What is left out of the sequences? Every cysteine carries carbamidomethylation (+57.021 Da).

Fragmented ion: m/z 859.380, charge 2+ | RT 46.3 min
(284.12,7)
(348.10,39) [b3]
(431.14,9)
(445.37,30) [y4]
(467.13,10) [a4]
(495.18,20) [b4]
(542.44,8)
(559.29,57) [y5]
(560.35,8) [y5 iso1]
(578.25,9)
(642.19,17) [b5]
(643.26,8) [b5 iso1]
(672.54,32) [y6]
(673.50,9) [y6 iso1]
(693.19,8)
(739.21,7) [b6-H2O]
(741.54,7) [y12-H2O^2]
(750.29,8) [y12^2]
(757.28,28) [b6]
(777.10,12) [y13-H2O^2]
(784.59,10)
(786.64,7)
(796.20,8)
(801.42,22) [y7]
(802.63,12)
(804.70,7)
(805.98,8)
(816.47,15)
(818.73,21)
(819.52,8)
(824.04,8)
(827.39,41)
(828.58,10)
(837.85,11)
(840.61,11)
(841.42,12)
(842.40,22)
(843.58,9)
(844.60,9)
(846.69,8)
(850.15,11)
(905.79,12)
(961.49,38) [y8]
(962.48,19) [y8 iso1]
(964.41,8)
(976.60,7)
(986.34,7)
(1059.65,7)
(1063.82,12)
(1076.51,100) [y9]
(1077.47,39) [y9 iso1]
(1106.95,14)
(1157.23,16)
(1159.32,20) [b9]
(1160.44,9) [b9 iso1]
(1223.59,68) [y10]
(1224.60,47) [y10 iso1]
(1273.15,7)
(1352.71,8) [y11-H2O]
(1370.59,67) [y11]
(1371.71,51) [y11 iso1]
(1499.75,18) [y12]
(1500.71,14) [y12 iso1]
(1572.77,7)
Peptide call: M[Oxidation]AEFFDCELNGQLK
Confidence in the match: 99%
Modified residues: oxidation on M1
Chemical formula: C74H112N18O25S2
Calculated monoisotopic mass: 1716.7487 Da
Explained intensity: 68%
Bond coverage: 9 of 13
Source protein: RESC1/2 CYTH-like domain-containing protein (28H13.250, Q586X1)
Organism: Trypanosoma brucei
Observed mass: 1716.745 Da
Order taken from the database: M1-A2, G11-K14

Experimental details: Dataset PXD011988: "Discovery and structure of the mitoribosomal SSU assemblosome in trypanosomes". The analysed material came from Trypanosoma brucei brucei TREU927. Affinity-purified small subunit assembly intermediate of the Trypanosoma brucei mitochondrial ribosome was analysed by LC-MS/MS to inventory mitoribosomal proteins and maturation factors. The inventory supported a cryo-EM structure. No comparison groups are designed. Conditions of this sample: strain: TREU927; material: affinity-purified mitoribosomal small subunit assembly intermediate. Protease for the digest: trypsin. Measured on LTQ Orbitrap Elite. Fragment tolerance: 0.5 m/z.